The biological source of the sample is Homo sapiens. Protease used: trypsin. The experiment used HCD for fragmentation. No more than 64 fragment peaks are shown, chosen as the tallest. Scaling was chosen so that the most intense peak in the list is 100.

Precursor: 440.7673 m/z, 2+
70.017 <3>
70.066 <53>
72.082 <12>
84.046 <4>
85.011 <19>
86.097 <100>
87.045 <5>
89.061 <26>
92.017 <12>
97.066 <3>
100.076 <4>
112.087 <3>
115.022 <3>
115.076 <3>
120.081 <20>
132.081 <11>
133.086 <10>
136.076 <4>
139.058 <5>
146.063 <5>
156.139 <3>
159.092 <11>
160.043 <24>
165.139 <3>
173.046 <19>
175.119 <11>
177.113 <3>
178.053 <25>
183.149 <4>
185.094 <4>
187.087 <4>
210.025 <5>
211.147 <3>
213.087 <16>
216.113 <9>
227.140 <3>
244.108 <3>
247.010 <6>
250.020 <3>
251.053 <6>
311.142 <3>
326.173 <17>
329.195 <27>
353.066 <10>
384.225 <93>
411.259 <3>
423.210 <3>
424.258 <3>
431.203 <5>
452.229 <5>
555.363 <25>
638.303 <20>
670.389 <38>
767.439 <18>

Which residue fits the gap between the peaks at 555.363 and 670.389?
The step is 115.026; aspartate (D) has residue mass 115.027 and matches it.

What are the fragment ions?
175.119 [y1 +R] | 329.195 [y3 +PG] | 555.363 [y5 +LL] | 670.389 [y6 +D] | 767.439 [y7 +P] | 384.225 [y7++] | 211.147 [b2 +IP] | 326.173 [b3 +D] | 183.149 [a2] | 185.094 [internal PD-CO] | 213.087 [internal PD] | 70.066 [immonium P] | 86.097 [immonium L/I] | 112.087 [immonium R-NH3]

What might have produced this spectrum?
IPDLLPGR
Estimated confidence: fairly high
Other candidates: none